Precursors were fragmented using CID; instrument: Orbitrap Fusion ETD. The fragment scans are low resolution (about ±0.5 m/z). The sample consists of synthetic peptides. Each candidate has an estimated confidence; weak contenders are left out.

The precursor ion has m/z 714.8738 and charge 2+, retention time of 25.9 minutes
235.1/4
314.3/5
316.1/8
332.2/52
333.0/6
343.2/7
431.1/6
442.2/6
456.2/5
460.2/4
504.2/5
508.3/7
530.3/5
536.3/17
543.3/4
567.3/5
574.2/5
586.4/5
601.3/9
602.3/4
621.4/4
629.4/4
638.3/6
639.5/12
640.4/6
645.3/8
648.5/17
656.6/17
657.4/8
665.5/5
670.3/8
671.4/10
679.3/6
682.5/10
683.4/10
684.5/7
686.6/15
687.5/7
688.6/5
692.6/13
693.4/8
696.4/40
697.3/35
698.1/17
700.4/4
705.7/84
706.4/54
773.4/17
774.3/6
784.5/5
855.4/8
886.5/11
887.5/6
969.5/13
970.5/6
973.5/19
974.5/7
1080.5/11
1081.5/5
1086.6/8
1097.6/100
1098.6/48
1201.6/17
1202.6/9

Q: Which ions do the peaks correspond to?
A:
| m/z | ion |
|---|---|
| 235.1 | y2 |
| 332.2 | y3 |
| 460.2 | y4 |
| 574.2 | y5 |
| 645.3 | y6 |
| 773.4 | y7 |
| 886.5 | y8 |
| 973.5 | y9 |
| 1086.6 | y10 |
| 1201.6 | y11 |
| 601.3 | y11++ |
| 665.5 | y12++ |
| 343.2 | b3 |
| 456.2 | b4 |
| 543.3 | b5 |
| 784.5 | b7 |
| 855.4 | b8 |
| 969.5 | b9 |
| 1097.6 | b10 |
| 648.5 | b12++ |
| 442.2 | y4-H2O |
| 638.3 | b6-H2O |
| 1080.5 | b10-NH3 |
| 656.6 | y12-H2O++ or b6 |
| 705.7 | p-H2O++ |
| 774.3 | y7 isotope |
| 887.5 | y8 isotope |
| 970.5 | b9 isotope |
| 974.5 | y9 isotope |
| 1081.5 | b10-NH3 isotope |
| 1098.6 | b10 isotope |
| 1202.6 | y11 isotope |

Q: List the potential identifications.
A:
- VQDLSLKANQPTD (almost certain)